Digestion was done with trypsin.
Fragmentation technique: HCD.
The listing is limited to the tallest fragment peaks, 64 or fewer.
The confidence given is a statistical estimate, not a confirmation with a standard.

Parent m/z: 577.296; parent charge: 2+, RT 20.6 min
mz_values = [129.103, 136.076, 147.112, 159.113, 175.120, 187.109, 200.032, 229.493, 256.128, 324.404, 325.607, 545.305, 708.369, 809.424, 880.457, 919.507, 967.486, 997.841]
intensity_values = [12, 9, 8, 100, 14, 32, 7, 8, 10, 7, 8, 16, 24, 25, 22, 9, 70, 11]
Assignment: SVSATYELQR, 0.99
Bond coverage: 6 of 9
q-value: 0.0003
Specificity: one end was not made by the enzyme
Identified fragments:
- a2, 159.113
- y8, 967.486
- b2, 187.109
- y6, 809.424
- y5, 708.369
- y7, 880.457
- y4, 545.305
- y1, 175.120
- b3-H2O, 256.128
- immonium Y, 136.076